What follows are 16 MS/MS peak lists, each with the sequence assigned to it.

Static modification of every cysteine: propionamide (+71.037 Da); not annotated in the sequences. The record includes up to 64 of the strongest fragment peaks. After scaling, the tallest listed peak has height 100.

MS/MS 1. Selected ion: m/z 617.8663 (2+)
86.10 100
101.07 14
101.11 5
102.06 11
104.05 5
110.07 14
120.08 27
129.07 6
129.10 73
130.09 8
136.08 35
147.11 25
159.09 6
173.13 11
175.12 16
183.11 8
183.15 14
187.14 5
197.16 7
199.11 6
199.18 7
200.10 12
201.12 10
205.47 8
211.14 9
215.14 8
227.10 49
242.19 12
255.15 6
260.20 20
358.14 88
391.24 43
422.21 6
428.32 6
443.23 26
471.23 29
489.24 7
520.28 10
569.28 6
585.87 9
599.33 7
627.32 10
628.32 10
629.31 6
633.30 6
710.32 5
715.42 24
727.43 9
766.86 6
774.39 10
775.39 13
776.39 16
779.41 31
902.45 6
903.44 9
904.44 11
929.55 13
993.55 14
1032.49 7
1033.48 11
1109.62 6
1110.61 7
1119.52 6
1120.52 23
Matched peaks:
86.10  imm L/I
101.11  a1+
104.05  imm M
120.08  imm F
129.10  y1-H2O+
130.09  y1-NH3+
147.11  y1+
242.19  b2+
422.21  y4+
569.28  y5+
585.87  p-CH4SO++
633.30  int PLFGAM[+15.9949]
715.42  y7-CH4SO+
779.41  y7+
929.55  y9-CH4SO+
993.55  y9+
Putative peptide: KLTLPLFGAM[+15.9949]K
Estimated confidence: 0.99

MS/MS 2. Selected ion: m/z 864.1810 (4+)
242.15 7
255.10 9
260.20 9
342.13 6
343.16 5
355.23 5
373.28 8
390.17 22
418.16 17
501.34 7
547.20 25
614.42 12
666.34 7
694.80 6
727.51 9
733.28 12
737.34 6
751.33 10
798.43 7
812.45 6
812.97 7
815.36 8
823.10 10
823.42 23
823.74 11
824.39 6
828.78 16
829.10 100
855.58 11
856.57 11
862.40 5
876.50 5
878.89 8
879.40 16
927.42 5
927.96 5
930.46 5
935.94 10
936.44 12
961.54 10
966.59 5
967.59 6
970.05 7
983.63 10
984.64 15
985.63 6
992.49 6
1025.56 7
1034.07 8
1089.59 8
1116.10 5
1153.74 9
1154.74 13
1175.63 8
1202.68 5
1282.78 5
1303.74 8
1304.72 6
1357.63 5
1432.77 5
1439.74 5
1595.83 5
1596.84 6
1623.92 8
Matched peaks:
666.34  b6+
798.43  y13++
927.96  y15++
961.54  y8+
992.49  y16++
1089.59  y9+
1202.68  y10+
1303.74  y11+
1357.63  b12+
1432.77  y12+
1595.83  y13+
1596.84  y13+ iso1
Putative peptide: [-17.0265]-QVLDNLTMEKSDLEMQYETLQEELMALKK
Estimated confidence: 0.90

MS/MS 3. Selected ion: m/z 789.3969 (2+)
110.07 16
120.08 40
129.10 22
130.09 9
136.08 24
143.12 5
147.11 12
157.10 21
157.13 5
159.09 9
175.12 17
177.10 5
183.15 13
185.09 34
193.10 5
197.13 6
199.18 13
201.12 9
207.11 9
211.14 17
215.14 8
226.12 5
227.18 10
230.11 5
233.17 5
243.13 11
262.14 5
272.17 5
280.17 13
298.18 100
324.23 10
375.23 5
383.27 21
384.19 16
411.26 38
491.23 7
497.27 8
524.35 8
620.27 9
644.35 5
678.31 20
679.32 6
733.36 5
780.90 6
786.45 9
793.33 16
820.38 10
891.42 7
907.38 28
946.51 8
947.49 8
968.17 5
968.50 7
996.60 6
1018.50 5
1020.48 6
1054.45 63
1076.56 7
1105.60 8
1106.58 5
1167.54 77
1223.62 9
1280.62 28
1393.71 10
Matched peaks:
120.08  imm F
129.10  y1-H2O+
130.09  y1-NH3+
147.11  y1+
157.10  a2+
183.15  int PL-CO
185.09  b2+
199.18  int LI-CO
211.14  int PL
215.14  int EL-CO
227.18  int LI
243.13  int EL
262.14  y2+
280.17  b3-H2O+
298.18  b3+
324.23  int PLI
375.23  y3+
383.27  a4+
411.26  b4+
524.35  b5+
678.31  y5+
793.33  y6+
907.38  y7+
1054.45  y8+
1167.54  y9+
1280.62  y10+
1393.71  y11+
Putative peptide: SPLIIFNDCELDK
Estimated confidence: 0.99

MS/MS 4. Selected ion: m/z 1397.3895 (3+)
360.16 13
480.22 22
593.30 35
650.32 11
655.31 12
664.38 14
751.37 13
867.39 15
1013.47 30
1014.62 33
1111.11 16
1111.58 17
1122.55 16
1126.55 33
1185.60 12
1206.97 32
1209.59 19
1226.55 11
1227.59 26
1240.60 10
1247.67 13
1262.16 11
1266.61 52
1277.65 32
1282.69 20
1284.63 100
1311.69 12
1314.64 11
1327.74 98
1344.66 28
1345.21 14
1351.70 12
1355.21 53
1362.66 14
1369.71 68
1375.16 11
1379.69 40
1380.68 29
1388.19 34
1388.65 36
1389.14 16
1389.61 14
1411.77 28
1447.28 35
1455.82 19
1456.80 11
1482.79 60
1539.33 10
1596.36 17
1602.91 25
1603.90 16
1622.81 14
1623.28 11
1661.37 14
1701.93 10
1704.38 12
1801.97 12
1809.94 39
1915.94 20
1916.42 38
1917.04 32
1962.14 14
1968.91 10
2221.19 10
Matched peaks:
360.16  b3+
655.31  int PNSENI
664.38  y11++
1014.62  y8+
1111.11  y19++
1226.55  b11+
1247.67  y22++
1311.69  y23++
1327.74  y11+
1355.21  y24++
1411.77  y25++
1447.28  y26++
1455.82  y12+
1482.79  y27++
1539.33  y28++
1596.36  y29++
1602.91  y13+
1704.38  y31++
1809.94  y33++
1962.14  y16+
2221.19  y19+
Putative peptide: VMEPDPNSENIAAISQSSVGSDLFVFKPSEPRPLYIQK
Estimated confidence: 0.90

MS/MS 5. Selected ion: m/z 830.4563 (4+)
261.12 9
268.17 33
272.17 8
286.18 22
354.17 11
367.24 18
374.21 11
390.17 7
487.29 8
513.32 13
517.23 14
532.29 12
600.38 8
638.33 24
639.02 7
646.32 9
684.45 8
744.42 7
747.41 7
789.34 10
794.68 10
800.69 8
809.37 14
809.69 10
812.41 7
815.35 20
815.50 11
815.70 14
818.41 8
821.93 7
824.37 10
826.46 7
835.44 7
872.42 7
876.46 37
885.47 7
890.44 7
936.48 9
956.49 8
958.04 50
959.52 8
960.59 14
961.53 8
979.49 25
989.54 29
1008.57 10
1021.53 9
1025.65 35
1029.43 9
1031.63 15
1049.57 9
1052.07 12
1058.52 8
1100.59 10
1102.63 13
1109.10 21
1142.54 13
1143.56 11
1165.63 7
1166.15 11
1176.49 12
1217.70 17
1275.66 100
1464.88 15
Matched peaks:
261.12  b2+
374.21  b3+
487.29  b4+
513.32  y10++
600.38  b5+
639.02  y18+++
747.41  b6+
815.50  y8+
835.44  b22+++
876.46  b7+
958.04  y18++
989.54  b8+
1008.57  y19++
1025.65  y10+
1052.07  y20++
1100.59  y21-NH3++
1102.63  b9+
1109.10  y21++
1165.63  y22++
1464.88  y14+
Putative peptide: YPLLLM[+15.9949]ELLNSTPESHPDKVPLTNAVLAVK
Estimated confidence: 0.90

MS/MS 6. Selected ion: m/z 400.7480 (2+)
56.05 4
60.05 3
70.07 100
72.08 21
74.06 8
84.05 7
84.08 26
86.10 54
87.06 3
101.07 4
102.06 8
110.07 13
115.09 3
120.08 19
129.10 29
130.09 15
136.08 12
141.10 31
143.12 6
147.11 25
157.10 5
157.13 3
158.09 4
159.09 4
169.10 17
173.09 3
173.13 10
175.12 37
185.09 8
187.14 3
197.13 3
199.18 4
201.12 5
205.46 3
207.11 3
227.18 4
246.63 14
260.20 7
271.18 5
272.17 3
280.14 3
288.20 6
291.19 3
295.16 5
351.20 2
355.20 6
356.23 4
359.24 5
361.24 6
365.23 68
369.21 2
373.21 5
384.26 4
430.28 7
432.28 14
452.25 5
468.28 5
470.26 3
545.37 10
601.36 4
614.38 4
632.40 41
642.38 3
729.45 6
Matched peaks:
60.05  imm S
70.07  imm P
74.06  imm T
84.08  imm K-NH3
86.10  imm L/I
129.10  y1-H2O+
130.09  y1-NH3+
141.10  a2+
147.11  y1+
157.10  int PS-CO
169.10  b2+
173.09  int AT
173.13  int SI-CO
185.09  int PS
201.12  int SI
260.20  y2+
351.20  b4-H2O+
356.23  y7-H2O++
361.24  y3+
365.23  y7++
369.21  b4+
373.21  int SIAT
432.28  y4+
470.26  int PSIAT
545.37  y5+
614.38  y6-H2O+
632.40  y6+
729.45  y7+
Putative peptide: APSIATIK
Estimated confidence: 0.98

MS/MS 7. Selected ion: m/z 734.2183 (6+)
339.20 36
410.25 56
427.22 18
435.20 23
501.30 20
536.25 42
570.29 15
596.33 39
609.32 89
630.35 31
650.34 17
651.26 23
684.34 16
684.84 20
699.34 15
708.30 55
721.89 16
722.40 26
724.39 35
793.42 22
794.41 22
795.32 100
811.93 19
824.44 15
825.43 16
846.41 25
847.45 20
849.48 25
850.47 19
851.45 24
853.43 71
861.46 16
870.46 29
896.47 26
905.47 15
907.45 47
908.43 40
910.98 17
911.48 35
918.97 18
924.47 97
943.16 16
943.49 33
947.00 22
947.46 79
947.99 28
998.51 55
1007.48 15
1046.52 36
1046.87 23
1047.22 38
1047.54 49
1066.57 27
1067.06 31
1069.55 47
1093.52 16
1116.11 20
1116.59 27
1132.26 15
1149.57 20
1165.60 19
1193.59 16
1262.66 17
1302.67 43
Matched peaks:
339.20  int PQL
410.25  b4+
427.22  b7++
435.20  y4+
536.25  y5+
596.33  b5+
651.26  y6+
708.30  y7+
724.39  b6+
795.32  y8+
825.43  a7+
853.43  b7+
896.47  y17-H2O++
905.47  y17++
907.45  b8-NH3+
924.47  b8+
943.16  y26+++
943.49  y26+++ iso1
1007.48  y10+
1046.87  y29+++
1149.57  b10+
1262.66  b11+
1302.67  y13+
Putative peptide: RGPVWQEAPQLPVDPHRDTILNAIEQHPVVVISGDTGCGK
Estimated confidence: 0.90

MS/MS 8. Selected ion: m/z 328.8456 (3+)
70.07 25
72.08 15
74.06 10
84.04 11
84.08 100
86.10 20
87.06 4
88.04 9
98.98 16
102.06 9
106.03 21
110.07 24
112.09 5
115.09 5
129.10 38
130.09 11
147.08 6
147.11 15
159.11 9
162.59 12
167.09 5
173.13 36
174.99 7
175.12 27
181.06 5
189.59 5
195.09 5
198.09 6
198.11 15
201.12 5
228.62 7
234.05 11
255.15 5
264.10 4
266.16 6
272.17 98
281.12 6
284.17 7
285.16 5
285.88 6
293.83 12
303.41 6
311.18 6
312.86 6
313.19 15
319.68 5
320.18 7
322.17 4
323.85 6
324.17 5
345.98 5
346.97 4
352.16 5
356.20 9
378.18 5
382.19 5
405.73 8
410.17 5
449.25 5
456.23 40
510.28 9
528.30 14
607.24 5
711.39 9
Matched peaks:
70.07  imm P
72.08  imm V
74.06  y1++
84.08  imm K-NH3
110.07  imm H
112.09  imm R-NH3
129.10  y1-H2O+
130.09  y1-NH3+
147.08  a2+
147.11  y1+
356.20  y6++
405.73  y7++
449.25  y8++
711.39  y6+
Putative peptide: SSVSSHRPK
Estimated confidence: 0.95

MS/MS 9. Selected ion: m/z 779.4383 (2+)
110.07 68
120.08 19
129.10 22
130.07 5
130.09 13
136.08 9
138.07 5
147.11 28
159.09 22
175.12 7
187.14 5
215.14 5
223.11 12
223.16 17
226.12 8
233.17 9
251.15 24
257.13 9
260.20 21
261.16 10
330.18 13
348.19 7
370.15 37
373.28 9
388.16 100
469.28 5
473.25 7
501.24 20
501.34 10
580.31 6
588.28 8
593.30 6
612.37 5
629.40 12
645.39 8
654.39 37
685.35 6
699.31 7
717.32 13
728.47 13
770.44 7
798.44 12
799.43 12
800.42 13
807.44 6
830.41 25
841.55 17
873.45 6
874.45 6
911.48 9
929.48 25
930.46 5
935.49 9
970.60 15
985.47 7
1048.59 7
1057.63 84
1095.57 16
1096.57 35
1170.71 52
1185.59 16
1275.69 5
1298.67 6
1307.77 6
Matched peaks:
110.07  imm H
129.10  y1-H2O+
130.09  y1-NH3+
136.08  imm Y
147.11  y1+
223.11  a2+
223.16  int HL-CO
251.15  int HL
257.13  int QQ
260.20  y2+
370.15  b3-H2O+
373.28  y3+
388.16  b3+
469.28  int LVQQ
473.25  a4+
501.24  b4+
501.34  y4+
588.28  b5+
593.30  b10++
612.37  y5-NH3+
629.40  y5+
654.39  y11++
699.31  b6-H2O+
717.32  b6+
728.47  y6+
770.44  p-H2O++
830.41  b7+
841.55  y7+
929.48  b8+
970.60  y8+
1057.63  y9+
1170.71  y10+
1185.59  b10+
1298.67  b11+
1307.77  y11+
Putative peptide: SYHLSELVQQILK
Estimated confidence: 0.99

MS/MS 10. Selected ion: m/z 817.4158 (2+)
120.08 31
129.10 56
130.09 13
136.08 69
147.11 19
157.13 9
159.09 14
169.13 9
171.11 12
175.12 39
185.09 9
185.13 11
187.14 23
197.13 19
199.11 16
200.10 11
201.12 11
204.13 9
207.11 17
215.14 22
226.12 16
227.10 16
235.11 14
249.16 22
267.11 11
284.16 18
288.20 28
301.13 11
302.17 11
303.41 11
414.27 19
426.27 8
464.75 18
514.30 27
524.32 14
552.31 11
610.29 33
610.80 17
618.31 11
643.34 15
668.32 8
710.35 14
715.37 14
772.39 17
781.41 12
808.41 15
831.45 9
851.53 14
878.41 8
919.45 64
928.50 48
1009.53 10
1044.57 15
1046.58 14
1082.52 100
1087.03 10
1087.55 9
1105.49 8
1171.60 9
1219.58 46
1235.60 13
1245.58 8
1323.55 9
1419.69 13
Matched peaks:
120.08  imm F
136.08  imm Y
175.12  y1+
187.14  a2+
197.13  b2-H2O+
199.11  int EP-CO
201.12  int LS
215.14  b2+
227.10  int EP
284.16  b3-H2O+
288.20  y2+
301.13  int HY
302.17  b3+
514.30  y4+
524.32  a5+
552.31  b5+
610.29  y9++
643.34  y5+
710.35  y11++
715.37  b6+
772.39  y6+
808.41  p-H2O++
919.45  y7+
1082.52  y8+
1219.58  y9+
1419.69  y11+
Putative peptide: TLSLHYFEEPELR
Estimated confidence: 0.99

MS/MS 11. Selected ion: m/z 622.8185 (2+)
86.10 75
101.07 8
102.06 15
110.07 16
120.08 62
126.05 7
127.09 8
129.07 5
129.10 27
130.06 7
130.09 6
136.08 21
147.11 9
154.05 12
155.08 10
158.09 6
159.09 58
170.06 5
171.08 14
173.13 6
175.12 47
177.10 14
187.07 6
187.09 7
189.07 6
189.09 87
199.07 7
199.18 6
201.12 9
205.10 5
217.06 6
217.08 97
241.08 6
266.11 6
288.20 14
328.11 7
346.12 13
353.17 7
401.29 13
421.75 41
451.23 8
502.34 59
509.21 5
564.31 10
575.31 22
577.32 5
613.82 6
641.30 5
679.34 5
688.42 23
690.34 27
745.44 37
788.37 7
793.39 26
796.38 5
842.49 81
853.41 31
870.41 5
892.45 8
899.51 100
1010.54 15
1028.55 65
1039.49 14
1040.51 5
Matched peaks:
86.10  imm L/I
102.06  imm E
127.09  int GP-CO
155.08  int GP
158.09  y1-NH3+
159.09  imm W
175.12  y1+
187.07  int EG
189.09  a2+
199.07  b2-H2O+
217.08  b2+
288.20  y2+
328.11  b3-H2O+
346.12  b3+
401.29  y3+
421.75  y7++
502.34  y4+
613.82  p-H2O++
688.42  y5+
745.44  y6+
842.49  y7+
899.51  y8+
1010.54  y9-H2O+
1028.55  y9+
Putative peptide: SEEGPGWTILR
Estimated confidence: 0.99

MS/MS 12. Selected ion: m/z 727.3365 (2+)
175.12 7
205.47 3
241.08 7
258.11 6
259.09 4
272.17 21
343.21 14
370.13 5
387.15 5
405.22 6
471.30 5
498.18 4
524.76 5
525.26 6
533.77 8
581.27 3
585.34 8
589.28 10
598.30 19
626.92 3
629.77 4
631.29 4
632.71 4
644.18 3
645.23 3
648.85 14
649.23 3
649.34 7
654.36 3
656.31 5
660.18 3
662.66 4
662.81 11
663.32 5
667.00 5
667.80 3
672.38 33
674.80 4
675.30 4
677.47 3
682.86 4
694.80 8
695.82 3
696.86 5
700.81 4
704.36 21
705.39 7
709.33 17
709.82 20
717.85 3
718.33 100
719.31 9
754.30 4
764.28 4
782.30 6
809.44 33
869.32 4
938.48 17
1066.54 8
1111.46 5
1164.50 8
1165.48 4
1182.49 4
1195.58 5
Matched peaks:
175.12  y1+
241.08  b2-H2O+
258.11  int EQ
259.09  b2+
272.17  y2+
343.21  y3+
370.13  b3-H2O+
387.15  int EEQ
405.22  y7++
471.30  y4+
498.18  b4-H2O+
524.76  y9-H2O++
525.26  y9-NH3++
533.77  y9++
585.34  y5+
589.28  y10-H2O++
598.30  y10++
645.23  b5+
662.81  y11++
672.38  y6+
718.33  p-H2O++
754.30  a6+
764.28  b6-H2O+
782.30  b6+
809.44  y7+
869.32  b7+
938.48  y8+
1066.54  y9+
1111.46  b9+
1164.50  b10-H2O+
1165.48  b10-NH3+
1182.49  b10+
1195.58  y10+
Putative peptide: EEEQEHSNKAPR
Estimated confidence: 0.99

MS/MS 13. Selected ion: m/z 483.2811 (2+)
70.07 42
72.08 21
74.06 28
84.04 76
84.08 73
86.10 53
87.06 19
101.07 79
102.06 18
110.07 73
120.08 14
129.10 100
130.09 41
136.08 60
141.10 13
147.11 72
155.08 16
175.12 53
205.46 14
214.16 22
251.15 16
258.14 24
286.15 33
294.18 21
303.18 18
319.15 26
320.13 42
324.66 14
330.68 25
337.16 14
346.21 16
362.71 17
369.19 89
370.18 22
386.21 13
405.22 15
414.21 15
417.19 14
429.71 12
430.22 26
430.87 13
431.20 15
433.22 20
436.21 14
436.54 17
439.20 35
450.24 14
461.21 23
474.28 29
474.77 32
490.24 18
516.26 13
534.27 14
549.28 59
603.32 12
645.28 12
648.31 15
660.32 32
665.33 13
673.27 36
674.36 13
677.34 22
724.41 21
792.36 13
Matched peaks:
84.04  imm Q-NH3
84.08  imm K-NH3
86.10  imm L/I
101.07  a1+
110.07  imm H
129.10  y1-H2O+
130.09  y1-NH3+
147.11  y1+
214.16  a2+
258.14  y2-NH3+
294.18  y5++
346.21  y3+
362.71  y6++
474.28  p-H2O++
474.77  p-NH3++
490.24  b4-NH3+
603.32  b5-NH3+
674.36  b6-NH3+
724.41  y6+
Putative peptide: QIHQIAQK
Estimated confidence: 0.98

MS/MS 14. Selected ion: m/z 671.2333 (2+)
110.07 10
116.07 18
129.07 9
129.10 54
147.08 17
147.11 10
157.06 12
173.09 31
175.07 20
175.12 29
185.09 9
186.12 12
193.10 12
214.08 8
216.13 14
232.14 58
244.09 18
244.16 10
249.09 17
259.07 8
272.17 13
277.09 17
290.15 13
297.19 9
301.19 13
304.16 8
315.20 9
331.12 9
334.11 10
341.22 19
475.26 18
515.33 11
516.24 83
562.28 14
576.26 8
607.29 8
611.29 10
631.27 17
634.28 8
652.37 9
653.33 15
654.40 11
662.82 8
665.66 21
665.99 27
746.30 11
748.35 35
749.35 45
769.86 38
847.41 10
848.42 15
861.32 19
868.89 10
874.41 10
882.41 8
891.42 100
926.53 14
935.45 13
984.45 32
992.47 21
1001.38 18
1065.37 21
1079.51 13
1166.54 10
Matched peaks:
175.12  y1+
249.09  a2+
259.07  b2-H2O+
277.09  b2+
290.15  y2+
334.11  b3+
516.24  y4+
631.27  y5+
746.30  y6+
861.32  y7+
1001.38  y9-CH4SO+
1065.37  y9+
Putative peptide: M[+15.9949]EGM[+15.9949]DDDPEDR
Estimated confidence: 0.99

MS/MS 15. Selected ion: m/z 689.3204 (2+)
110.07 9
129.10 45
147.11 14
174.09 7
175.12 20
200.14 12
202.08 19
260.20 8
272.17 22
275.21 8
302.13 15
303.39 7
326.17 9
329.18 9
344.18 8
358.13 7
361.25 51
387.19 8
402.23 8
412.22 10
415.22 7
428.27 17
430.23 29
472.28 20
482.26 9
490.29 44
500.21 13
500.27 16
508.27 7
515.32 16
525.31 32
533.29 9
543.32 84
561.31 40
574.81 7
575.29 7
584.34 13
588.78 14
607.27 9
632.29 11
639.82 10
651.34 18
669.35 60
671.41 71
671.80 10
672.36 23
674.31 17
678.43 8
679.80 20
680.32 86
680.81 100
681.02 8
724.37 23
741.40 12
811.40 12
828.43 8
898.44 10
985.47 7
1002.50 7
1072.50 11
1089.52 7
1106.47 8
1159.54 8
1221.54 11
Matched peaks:
174.09  a2+
175.12  y1+
202.08  b2+
272.17  y2+
358.13  b4-H2O+
428.27  y3+
588.78  y11++
632.29  y12++
680.32  p-H2O++
680.81  p-NH3++
724.37  y6-NH3+
741.40  y6+
811.40  y7-NH3+
828.43  y7+
898.44  y8-NH3+
985.47  y9-NH3+
1002.50  y9+
1072.50  y10-NH3+
1089.52  y10+
1106.47  b11+
1159.54  y11-NH3+
Putative peptide: NSSSSSSPSERPR
Estimated confidence: 0.99

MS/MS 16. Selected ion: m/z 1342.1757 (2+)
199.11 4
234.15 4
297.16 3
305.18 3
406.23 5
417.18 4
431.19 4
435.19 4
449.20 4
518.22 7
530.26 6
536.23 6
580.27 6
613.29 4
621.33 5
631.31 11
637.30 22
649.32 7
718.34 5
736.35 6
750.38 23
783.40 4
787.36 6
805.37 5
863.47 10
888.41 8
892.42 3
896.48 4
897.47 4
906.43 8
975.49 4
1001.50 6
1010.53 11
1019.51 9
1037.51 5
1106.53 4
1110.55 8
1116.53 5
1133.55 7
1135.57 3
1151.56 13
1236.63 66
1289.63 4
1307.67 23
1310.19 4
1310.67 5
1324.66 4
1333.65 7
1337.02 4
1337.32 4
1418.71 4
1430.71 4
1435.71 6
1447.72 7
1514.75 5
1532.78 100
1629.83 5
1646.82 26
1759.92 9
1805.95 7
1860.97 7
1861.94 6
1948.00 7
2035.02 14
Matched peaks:
199.11  b2+
234.15  y2+
297.16  int PQA
305.18  y3+
406.23  y4+
431.19  b4-H2O+
435.19  int PSYS
449.20  b4+
518.22  b5-H2O+
536.23  b5+
580.27  y5+
621.33  a6+
631.31  b6-H2O+
637.30  y6+
649.32  b6+
718.34  b7-H2O+
736.35  b7+
750.38  y7+
805.37  b8-H2O+
863.47  y8+
906.43  b9-H2O+
1010.53  y9+
1019.51  b10-H2O+
1037.51  b10+
1133.55  b11-H2O+
1151.56  b11+
1236.63  y11+
1307.67  y12+
1333.65  p-NH3++
1418.71  y13-NH3+
1435.71  y13+
1447.72  b14+
1514.75  y14-H2O+
1532.78  y14+
1646.82  y15+
1759.92  y16+
1860.97  y17+
1948.00  y18+
2035.02  y19+
Putative peptide: TPSYSISSTLNPQAPEFILGCTASK
Estimated confidence: 0.99

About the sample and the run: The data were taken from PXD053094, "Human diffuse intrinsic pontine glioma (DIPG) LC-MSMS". Sample source (organism): Homo sapiens. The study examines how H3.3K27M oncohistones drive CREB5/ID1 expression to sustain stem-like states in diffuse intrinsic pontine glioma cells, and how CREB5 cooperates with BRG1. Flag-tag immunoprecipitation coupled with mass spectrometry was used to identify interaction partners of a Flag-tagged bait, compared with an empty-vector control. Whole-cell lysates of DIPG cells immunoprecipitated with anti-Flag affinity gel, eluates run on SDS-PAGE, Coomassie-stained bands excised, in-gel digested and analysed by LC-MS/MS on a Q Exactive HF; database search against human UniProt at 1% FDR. Sample details: material: anti-Flag immunoprecipitate from whole-cell lysate; extract: Flag affinity pull-down, SDS-PAGE gel bands. The enzyme used for digestion was trypsin. Acquisition: HCD on Q Exactive HF.